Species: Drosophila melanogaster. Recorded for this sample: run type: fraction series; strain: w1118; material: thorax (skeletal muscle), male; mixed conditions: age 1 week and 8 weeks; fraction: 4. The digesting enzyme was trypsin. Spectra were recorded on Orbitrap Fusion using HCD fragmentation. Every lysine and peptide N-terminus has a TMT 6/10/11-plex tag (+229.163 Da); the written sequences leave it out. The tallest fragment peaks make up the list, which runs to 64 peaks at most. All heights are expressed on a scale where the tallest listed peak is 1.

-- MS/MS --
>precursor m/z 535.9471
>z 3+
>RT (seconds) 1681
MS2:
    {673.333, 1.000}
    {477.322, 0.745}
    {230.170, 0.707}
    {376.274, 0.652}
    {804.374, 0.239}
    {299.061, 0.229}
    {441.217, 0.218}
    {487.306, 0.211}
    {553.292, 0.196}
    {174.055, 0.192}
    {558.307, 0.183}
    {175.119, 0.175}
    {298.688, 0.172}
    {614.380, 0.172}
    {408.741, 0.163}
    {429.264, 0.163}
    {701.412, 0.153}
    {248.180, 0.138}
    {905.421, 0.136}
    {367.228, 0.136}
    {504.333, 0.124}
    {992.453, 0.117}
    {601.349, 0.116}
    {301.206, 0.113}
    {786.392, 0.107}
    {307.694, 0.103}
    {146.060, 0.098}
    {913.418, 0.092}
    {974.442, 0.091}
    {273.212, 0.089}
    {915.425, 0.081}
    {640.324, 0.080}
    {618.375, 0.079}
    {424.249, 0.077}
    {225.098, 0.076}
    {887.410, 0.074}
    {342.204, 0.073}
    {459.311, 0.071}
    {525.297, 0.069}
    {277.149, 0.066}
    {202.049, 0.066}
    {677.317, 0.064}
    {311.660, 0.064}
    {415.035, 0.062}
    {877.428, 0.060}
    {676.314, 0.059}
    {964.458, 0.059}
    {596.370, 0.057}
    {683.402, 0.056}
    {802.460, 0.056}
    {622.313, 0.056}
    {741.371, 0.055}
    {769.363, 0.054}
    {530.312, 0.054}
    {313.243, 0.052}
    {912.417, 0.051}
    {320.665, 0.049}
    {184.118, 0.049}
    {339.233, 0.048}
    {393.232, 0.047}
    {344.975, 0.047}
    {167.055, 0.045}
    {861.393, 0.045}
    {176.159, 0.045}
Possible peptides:
1. AQEDMTSHTK (confidence 99%)
Modifications: only the fixed ones
Share of listed intensity explained: 60%
Precursor neutral mass: 1604.819 Da
Interpreted peaks: y1 +K = 376.274, y2 +T = 477.322, y3 +H = 614.380, y3++ = 307.694, y4 +S = 701.412, y5 +T = 802.460, b1 +A = 301.206, b2 +Q = 429.264, b3 +E = 558.307, b4 +D = 673.333, b5 +M = 804.374, b6 +T = 905.421, b7 +S = 992.453, y2-H2O = 459.311, y3-H2O = 596.370, y3-H2O++ = 298.688, y4-H2O = 683.402, y4-H2O++ = 342.204, b6-H2O = 887.410, b7-H2O = 974.442, a1 = 273.212, a3 = 530.312, a6 = 877.428, a7 = 964.458, int SH = 225.098, intact tag = 230.170